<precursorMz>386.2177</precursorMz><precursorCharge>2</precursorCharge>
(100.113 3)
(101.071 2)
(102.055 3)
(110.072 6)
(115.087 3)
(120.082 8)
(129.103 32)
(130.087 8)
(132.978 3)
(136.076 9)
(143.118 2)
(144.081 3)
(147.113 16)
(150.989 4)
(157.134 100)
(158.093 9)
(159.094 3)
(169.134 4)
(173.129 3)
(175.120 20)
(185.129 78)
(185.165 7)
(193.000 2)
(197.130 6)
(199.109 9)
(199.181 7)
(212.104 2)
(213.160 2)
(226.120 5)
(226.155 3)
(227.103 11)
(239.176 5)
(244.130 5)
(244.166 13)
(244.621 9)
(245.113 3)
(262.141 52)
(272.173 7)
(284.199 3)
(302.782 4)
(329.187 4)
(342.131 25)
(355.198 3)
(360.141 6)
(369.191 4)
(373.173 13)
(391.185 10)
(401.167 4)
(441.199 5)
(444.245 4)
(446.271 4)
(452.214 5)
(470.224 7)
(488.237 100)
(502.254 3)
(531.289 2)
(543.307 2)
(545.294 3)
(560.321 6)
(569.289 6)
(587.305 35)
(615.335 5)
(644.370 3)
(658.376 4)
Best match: ALVPEDK (0.99)
PTMs: none; Precursor error: +4.4 ppm; Share of listed intensity explained: 75%; Observed mass: 770.421 Da; Residues the ladder does not order: A1-L2
Identified fragments:
(100.113 3) ?
(101.071 2) ?
(102.055 3) imm. E
(110.072 6) ?
(115.087 3) ?
(120.082 8) ?
(129.103 32) y1-H2O
(130.087 8) y1-NH3
(132.978 3) ?
(136.076 9) ?
(143.118 2) ?
(144.081 3) ?
(147.113 16) y1
(150.989 4) ?
(157.134 100) a2
(158.093 9) ?
(159.094 3) ?
(169.134 4) int(VP-CO)
(173.129 3) ?
(175.120 20) ?
(185.129 78) b2
(185.165 7) int(LV-CO)
(193.000 2) ?
(197.130 6) int(VP)
(199.109 9) int(PE-CO)
(199.181 7) ?
(212.104 2) ?
(213.160 2) int(LV)
(226.120 5) ?
(226.155 3) ?
(227.103 11) int(PE)
(239.176 5) ?
(244.130 5) y2-H2O
(244.166 13) ?
(244.621 9) y4^2
(245.113 3) y2-NH3
(262.141 52) y2
(272.173 7) ?
(284.199 3) b3
(302.782 4) ?
(329.187 4) ?
(342.131 25) int(PED)
(355.198 3) ?
(360.141 6) ?
(369.191 4) ?
(373.173 13) y3-H2O
(391.185 10) y3
(401.167 4) ?
(441.199 5) int(VPED)
(444.245 4) ?
(446.271 4) ?
(452.214 5) ?
(470.224 7) y4-H2O
(488.237 100) y4
(502.254 3) ?
(531.289 2) ?
(543.307 2) ?
(545.294 3) ?
(560.321 6) ?
(569.289 6) y5-H2O
(587.305 35) y5
(615.335 5) ?
(644.370 3) ?
(658.376 4) ?

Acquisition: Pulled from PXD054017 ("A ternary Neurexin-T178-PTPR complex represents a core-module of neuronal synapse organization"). The study's record names Mus musculus and Rattus norvegicus. Cleavage enzyme: trypsin. Fragmentation: HCD.